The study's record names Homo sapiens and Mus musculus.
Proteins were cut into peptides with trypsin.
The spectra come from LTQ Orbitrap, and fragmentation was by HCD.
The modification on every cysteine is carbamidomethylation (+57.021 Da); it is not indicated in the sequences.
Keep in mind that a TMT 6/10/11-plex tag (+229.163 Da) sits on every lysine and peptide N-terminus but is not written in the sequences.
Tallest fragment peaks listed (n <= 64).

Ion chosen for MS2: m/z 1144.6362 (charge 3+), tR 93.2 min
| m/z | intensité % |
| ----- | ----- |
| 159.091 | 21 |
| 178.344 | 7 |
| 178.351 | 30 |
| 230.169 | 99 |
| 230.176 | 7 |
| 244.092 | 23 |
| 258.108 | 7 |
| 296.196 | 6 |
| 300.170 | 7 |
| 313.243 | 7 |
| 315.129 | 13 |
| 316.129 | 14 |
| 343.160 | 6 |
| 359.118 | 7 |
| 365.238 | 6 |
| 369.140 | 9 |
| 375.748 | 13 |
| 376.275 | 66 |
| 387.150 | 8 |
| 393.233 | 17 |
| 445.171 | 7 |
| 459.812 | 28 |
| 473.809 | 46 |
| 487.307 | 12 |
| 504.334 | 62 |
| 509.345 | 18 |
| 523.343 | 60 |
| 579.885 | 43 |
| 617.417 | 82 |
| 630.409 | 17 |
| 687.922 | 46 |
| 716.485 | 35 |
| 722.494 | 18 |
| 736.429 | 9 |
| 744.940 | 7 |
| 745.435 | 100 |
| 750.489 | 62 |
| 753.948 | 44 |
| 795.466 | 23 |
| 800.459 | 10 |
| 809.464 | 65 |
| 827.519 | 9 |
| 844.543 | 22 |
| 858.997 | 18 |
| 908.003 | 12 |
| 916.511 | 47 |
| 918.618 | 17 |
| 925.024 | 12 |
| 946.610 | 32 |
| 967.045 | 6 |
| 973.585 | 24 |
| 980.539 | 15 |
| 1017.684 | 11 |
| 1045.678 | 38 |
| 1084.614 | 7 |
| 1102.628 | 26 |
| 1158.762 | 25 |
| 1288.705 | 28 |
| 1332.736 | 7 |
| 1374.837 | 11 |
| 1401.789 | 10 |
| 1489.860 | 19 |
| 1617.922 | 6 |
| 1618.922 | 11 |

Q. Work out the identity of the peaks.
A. b9²⁺ 745.435 | tag ion 230.169 | y3 617.417 | y1 376.275 | b10²⁺ 809.464 | b2 750.489 | y2 504.334 | b5²⁺ 523.343 | b12²⁺ 916.511 | b4²⁺ 473.809 | b8²⁺ 687.922 | b6²⁺ 579.885 | b5 1045.678 | y4 716.485 | b4 946.610 | y8 1288.705 | y7 1102.628 | b6 1158.762 | y6 973.585 | int. DQ 244.092 | y5 844.543 | Imm-W 159.091 | b9 1489.860 | b11²⁺ 858.997 | a2 722.494 | a4 918.618 | b7²⁺ 630.409 | b1 393.233 | b13²⁺ 980.539 | int. WE 316.129 | b2²⁺ 375.748 | int. DQA 315.129 | b8 1374.837 | a5 1017.684 | b10 isotope 1618.922 | y9 1401.789 | b10-H2O²⁺ 800.459 | y5-NH3 827.519 | int. EEQ-H2O 369.140 | b9-H2O²⁺ 736.429 | int. EEQ 387.150 | int. WEE 445.171 | int. EQ 258.108 | int. LW 300.170 | int. DDQ 359.118 | y7-H2O 1084.614 | int. DQV 343.160 | int. PVV 296.196 | b10 1617.922 | a1 365.238

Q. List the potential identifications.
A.
  YKPVVLTDDQVDQALWEEQVLQK (prob. 99%)

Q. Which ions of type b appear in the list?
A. b1, b2, b4, b5, b6, b7, b8, b9, b10, b11, b12 and b13.